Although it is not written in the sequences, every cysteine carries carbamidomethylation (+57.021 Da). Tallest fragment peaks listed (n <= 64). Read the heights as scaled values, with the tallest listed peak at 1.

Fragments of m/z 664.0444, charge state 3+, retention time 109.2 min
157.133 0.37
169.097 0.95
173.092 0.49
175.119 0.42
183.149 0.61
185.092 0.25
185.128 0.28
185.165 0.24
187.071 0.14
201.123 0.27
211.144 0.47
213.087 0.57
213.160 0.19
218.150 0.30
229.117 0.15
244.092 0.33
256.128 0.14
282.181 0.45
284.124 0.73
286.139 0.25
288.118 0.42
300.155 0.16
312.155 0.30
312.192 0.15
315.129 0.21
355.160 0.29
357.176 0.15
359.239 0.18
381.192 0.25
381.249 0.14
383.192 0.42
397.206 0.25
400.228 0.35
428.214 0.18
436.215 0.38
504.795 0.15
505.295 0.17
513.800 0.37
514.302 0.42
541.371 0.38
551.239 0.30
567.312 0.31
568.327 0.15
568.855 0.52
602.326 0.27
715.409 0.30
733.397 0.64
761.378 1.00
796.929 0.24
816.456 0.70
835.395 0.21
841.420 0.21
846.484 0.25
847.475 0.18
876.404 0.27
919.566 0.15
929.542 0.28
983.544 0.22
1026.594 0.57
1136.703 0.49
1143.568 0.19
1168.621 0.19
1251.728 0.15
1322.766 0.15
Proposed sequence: TADPAIVADPAADLKPLLKA (0.90)
Monoisotopic mass: 1989.1146 Da; Mass error: -1.6 ppm; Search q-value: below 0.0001; Protein's organism: Ruegeria pomeroyi; Observed mass: 1989.111 Da
Fragment annotation:
218.150	y2
541.371	y5
1136.703	y11
568.855	y11(2+)
1251.728	y12
1322.766	y13
173.092	b2
288.118	b3
201.123	y2-NH3
Likely co-fragmented peptide: AISELGIYPAVDPLDSSSR, 3+, precursor 664.01. Ions: y1 175.119, b2 185.128, y4 436.215, y5 551.239, y7 761.378, y8 876.404, y11 1143.568

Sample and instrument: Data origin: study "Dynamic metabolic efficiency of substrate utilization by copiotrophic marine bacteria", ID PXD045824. Species listed for the study: Alteromonas macleodii and Ruegeria pomeroyi DSS-3. The sample: strain: DSS-3; material: cells; medium: acetate. Protein digestion was performed with trypsin. The data come from Orbitrap Fusion.